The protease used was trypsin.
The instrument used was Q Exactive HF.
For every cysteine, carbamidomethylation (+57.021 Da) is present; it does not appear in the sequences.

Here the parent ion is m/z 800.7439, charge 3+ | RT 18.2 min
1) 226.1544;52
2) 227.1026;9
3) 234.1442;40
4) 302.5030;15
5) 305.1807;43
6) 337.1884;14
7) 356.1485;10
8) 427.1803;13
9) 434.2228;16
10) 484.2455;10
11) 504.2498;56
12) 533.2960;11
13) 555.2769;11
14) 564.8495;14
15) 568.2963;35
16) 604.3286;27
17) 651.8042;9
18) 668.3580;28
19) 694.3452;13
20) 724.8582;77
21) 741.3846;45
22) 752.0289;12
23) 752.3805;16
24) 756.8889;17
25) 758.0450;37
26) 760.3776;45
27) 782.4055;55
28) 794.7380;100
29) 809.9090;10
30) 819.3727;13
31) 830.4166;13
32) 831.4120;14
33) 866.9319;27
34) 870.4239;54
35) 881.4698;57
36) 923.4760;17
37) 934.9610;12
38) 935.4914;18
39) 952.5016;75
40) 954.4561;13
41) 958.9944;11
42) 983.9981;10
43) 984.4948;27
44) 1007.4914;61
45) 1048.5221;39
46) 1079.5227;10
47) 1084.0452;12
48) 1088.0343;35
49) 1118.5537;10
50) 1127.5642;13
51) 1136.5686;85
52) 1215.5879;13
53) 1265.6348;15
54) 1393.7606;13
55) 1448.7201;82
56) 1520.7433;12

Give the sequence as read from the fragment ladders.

The precursor sits at m/z 800.7439 with charge 3+, so the neutral mass is 2399.210 Da.

Starting from water plus a proton (19.018), the y series reads from the C-terminus:
y2 234.1442: +215.1264 = tentatively K + S, order unknown
y3 305.1807: +71.0365 = A
y4 434.2228: +129.0421 = E
y5 533.2960: +99.0732 = V
y6 604.3286: +71.0326 = A
y7 741.3846: +137.0560 = H
y8 870.4239: +129.0393 = E
y9 1007.4914: +137.0675 = H
y ion 1448.7201: +441.2287 = a gap that this step does not resolve
Delta (MH+ - last y): 951.50 = a gap that this step does not resolve

Take a proton (1.007) as the start and read the b series from the N-terminus:
b2 226.1544: +225.1471 = tentatively K + P, order unknown
b4 484.2455: +258.0911 = a mass that would fit E + E
b5 555.2769: +71.0314 = A
b6 668.3580: +113.0811 = L/I
b7 782.4055: +114.0475 = N
b8 881.4698: +99.0643 = V
b9 952.5016: +71.0318 = A
b ion 1265.6348: +313.1332 = a gap that this step does not resolve

The complement of y 1007.4914 lies 128.10 from b 1265.6348: K

Sequence with mass gaps: [gap 225.1471][gap 258.0911]ALNVA[gap 313.1332]KHEHAVEA[gap 215.1264]. Any L could be I.

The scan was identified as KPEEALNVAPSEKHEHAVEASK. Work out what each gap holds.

225.1471 = KP (calculated 225.148)
258.0911 = EE (calculated 258.085)
313.1332 = PSE (calculated 313.127)
215.1264 = SK (calculated 215.127)
Whole peptide: calculated 2399.208 Da, measured 2399.210.

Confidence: 0.99
Peak labels: b2+ at 226.1544; internal-PE at 227.1026; y2+ at 234.1442; y3+ at 305.1807; b3-H2O+ at 337.1884; internal-PEEA at 427.1803; y4+ at 434.2228; b4+ at 484.2455; y9++ at 504.2498; y5+ at 533.2960; b5+ at 555.2769; y10++ at 568.2963; y6+ at 604.3286; b6+ at 668.3580; y13++ at 724.8582; y7+ at 741.3846; b14-H2O++ at 756.8889; y21+++ at 758.0450; y14++ at 760.3776; b7+ at 782.4055; precursor-H2O+++ at 794.7380; y15++ at 809.9090; b15++ at 830.4166; y16++ at 866.9319; y8+ at 870.4239; b8+ at 881.4698; y17++ at 923.4760; b9-NH3+ at 935.4914; b9+ at 952.5016; y18++ at 958.9944; b18++ at 983.9981; y9+ at 1007.4914; b19++ at 1048.5221; y20-NH3++ at 1079.5227; b20++ at 1084.0452; y20++ at 1088.0343; y10-NH3+ at 1118.5537; b21++ at 1127.5642; y21++ at 1136.5686; b12+ at 1265.6348; y13+ at 1448.7201